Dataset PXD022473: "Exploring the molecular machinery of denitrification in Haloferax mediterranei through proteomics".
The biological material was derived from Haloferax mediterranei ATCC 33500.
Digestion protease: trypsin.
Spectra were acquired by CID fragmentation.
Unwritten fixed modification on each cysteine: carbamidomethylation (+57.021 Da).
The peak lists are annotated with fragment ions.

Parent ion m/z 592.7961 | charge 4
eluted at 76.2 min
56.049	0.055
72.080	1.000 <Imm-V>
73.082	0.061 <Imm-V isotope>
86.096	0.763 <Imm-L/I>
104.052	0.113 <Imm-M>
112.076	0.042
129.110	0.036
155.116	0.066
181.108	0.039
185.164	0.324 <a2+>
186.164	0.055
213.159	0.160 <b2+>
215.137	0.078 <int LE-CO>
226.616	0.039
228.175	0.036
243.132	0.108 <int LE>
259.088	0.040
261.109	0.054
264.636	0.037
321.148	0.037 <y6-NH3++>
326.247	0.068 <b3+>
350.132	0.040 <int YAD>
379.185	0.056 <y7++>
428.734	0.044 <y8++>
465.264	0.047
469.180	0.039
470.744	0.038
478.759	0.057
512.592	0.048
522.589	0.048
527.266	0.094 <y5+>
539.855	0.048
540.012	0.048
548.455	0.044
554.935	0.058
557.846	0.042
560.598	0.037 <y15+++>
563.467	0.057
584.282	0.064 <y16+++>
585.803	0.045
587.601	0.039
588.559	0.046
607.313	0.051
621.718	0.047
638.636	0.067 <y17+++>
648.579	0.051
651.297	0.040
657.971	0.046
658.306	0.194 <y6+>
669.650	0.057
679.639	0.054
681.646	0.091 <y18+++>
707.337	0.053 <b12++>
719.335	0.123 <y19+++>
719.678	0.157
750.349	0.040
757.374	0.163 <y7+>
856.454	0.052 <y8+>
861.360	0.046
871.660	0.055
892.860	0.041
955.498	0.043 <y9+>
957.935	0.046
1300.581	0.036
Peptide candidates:
1. VILEYADEHDIDVVVMGTHGR (confidence 99%)
Chemical formula: C103H162N28O34S | Monoisotopic mass: 2367.1529 Da | Error: +1.0 ppm | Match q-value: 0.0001 | Protein match: Universal stress protein (usp26, I3R3K0) | Protein's organism: Haloferax mediterranei | Residues whose order the peaks leave open: V1-I2, D7-D12, G17-R21